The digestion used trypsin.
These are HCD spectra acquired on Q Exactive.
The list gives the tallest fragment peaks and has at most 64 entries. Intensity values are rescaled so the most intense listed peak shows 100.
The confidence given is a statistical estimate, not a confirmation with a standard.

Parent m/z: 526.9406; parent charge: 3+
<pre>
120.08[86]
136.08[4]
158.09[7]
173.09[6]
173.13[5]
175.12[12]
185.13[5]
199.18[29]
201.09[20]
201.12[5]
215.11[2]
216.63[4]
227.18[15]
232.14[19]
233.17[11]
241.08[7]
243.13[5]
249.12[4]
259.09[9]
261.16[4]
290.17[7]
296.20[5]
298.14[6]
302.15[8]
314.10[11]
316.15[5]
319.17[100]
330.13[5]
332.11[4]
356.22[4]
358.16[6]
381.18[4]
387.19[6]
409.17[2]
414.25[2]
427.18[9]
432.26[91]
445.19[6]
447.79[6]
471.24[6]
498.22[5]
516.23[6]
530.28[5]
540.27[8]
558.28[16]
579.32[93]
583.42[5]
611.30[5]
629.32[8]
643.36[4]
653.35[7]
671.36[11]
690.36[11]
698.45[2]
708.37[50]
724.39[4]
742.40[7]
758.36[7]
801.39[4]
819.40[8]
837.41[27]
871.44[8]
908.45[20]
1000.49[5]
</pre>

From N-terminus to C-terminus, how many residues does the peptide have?
Its length is 14 residues.

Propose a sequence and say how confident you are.
LLEDSLAEEFLSGR [99%]

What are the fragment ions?
m/z 175.12: y1
m/z 232.14: y2
m/z 319.17: y3
m/z 432.26: y4
m/z 216.63: y4²⁺
m/z 579.32: y5
m/z 290.17: y5²⁺
m/z 708.37: y6
m/z 837.41: y7
m/z 908.45: y8
m/z 227.18: b2
m/z 356.22: b3
m/z 471.24: b4
m/z 558.28: b5
m/z 671.36: b6
m/z 742.40: b7
m/z 871.44: b8
m/z 1000.49: b9
m/z 158.09: y1-NH3
m/z 215.11: y2-NH3
m/z 302.15: y3-NH3
m/z 414.25: y4-H2O
m/z 690.36: y6-H2O
m/z 819.40: y7-H2O
m/z 540.27: b5-H2O
m/z 653.35: b6-H2O
m/z 724.39: b7-H2O
m/z 199.18: a2
m/z 530.28: a5
m/z 643.36: a6
m/z 173.09: internal AE-CO
m/z 173.13: internal SL-CO
m/z 185.13: internal LA
m/z 201.09: internal AE
m/z 201.12: internal SL
m/z 233.17: internal FL-CO
m/z 241.08: internal EE-H2O
m/z 243.13: internal LE
m/z 259.09: internal EE
m/z 261.16: internal FL
m/z 298.14: internal DSL-H2O
m/z 314.10: internal EDS-H2O
m/z 316.15: internal DSL
m/z 330.13: internal AEE
m/z 332.11: internal EDS
m/z 358.16: internal LED
m/z 387.19: internal DSLA
m/z 445.19: internal LEDS
m/z 120.08: Imm-F

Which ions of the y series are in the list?
y1, y2, y3, y4, y5, y6, y7 and y8.

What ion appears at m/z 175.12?
At m/z 175.12: y1, corresponding to the last residue (R), charge 1+.

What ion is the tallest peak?
Ion: y3. m/z: 319.17. Corresponds to the last 3 residues (SGR), charge 1+.

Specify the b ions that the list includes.
b2, b3, b4, b5, b6, b7, b8 and b9.